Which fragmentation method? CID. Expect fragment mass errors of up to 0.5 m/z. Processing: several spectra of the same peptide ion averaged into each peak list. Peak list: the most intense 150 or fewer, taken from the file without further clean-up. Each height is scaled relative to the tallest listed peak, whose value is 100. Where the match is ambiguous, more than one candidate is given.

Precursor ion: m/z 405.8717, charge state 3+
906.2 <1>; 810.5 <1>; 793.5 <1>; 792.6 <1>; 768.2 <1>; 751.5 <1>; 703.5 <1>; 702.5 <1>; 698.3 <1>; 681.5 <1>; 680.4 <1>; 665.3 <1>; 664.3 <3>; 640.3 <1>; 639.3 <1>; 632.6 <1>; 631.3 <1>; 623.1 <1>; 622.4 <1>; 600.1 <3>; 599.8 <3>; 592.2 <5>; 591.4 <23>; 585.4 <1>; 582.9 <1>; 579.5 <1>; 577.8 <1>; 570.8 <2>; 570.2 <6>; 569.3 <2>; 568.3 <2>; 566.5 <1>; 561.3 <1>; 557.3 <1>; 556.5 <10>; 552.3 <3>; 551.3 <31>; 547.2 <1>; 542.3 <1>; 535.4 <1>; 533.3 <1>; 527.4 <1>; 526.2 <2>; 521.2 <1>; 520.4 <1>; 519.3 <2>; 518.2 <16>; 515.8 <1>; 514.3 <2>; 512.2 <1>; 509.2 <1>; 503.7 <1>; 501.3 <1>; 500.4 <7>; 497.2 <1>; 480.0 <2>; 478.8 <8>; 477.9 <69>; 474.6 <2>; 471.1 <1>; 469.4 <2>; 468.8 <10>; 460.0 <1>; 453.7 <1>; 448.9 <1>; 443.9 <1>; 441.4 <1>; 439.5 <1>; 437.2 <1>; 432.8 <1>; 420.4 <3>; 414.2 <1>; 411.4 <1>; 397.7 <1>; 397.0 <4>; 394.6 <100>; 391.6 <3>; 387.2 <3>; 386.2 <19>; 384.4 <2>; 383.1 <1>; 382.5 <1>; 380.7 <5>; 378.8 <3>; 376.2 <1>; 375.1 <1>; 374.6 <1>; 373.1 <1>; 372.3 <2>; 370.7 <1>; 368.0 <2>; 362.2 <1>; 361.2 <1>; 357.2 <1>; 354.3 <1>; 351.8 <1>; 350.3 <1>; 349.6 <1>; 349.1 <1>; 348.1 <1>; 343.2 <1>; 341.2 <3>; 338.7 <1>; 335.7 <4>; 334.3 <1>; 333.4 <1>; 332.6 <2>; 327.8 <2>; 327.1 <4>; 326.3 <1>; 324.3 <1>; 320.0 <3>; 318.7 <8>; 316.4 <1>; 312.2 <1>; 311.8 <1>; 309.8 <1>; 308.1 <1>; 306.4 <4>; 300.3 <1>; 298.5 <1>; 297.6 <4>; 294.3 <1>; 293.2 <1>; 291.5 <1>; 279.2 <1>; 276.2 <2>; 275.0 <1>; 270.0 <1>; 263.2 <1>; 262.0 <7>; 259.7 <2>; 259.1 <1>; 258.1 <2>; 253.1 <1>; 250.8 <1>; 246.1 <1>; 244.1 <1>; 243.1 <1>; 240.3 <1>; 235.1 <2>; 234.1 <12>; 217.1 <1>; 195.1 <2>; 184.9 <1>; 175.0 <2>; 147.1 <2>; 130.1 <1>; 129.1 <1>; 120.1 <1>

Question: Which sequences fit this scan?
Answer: NFDHAIELEK
Reliability: confident, 99%

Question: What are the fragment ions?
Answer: a2 234.1, b2 262.0, y7 2+ 420.4, y8-H2O 2+ 468.8, y8 2+ 477.9, b4 514.3, y4 518.2, y4 M+1 519.3, y9 2+ 551.3